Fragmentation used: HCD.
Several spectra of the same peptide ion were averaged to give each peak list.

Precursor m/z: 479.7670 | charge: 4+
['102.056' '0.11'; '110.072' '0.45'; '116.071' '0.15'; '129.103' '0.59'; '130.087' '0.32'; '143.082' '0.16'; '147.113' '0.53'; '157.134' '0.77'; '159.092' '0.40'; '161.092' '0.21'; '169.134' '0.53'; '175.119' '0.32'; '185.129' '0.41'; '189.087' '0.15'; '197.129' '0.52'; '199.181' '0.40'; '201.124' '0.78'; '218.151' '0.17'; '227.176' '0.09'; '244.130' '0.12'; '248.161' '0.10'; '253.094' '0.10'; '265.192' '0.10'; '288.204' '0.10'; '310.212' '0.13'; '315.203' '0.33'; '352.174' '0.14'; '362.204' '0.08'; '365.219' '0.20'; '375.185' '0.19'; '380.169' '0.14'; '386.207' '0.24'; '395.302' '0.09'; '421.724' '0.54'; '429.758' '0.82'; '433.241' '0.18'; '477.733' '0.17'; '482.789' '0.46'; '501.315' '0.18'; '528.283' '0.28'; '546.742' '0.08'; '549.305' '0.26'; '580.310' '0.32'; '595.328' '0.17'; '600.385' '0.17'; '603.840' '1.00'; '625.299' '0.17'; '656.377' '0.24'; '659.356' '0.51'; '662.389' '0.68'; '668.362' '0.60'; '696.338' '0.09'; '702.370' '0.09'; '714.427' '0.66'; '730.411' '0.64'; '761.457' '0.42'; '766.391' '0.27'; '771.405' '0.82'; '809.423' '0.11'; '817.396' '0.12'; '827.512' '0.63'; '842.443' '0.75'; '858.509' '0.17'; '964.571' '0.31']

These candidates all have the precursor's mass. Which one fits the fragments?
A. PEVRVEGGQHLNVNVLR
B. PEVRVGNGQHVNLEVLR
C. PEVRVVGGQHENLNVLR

A
Number of matched b and y ions: 10 for A, 5 for B and 4 for C.

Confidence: 0.99
Interpreted peaks: 175.12 (y1), 288.20 (y2), 501.32 (y4), 600.39 (y5), 714.43 (y6), 827.51 (y7), 964.57 (y8), 482.79 (y8^2), 603.84 (y11^2), 668.36 (y12^2), 595.33 (y11-NH3^2), 659.36 (y12-H2O^2), 380.17 (int GGQH), 102.06 (imm. E), 110.07 (imm. H)